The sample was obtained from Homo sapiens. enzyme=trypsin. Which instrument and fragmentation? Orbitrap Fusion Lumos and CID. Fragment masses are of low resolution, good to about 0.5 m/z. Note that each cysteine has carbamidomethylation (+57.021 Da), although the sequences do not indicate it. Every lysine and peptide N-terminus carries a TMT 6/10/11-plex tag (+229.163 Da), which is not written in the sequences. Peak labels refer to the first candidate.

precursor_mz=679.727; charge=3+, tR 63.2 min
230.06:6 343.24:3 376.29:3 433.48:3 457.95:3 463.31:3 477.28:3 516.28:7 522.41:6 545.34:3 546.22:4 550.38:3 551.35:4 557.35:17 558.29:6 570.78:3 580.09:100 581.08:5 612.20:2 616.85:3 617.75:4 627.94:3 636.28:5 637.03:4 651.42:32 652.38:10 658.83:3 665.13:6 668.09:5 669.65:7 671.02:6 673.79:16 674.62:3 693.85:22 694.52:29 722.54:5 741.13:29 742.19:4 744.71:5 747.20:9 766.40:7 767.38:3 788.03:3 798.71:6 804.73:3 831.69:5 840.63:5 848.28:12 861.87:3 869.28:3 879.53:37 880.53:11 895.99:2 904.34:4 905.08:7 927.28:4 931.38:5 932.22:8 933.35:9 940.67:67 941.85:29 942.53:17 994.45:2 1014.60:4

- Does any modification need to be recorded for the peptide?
  No, none.

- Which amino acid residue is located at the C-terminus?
  It is lysine (K).

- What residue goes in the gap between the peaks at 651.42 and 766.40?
  The step is 114.98; aspartate (D) has residue mass 115.03 and matches it.

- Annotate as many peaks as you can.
  376.29 is y1+; 463.31 is y2+; 550.38 is y3+; 651.42 is y4+; 766.40 is y5+; 879.53 is y6+; 994.45 is y7+; 741.13 is y9++; 848.28 is y11++; 343.24 is b1+; 557.35 is b3+; 580.09 is b6++; 693.85 is b8++; 788.03 is b10++; 673.79 is p-H2O+++; 558.29 is b3+ isotope; 652.38 is y4+ isotope; 767.38 is y5+ isotope; 880.53 is y6+ isotope

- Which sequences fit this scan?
  LVDKEDIDTSSK (0.99)

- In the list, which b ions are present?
  b1, b3, b6, b8 and b10.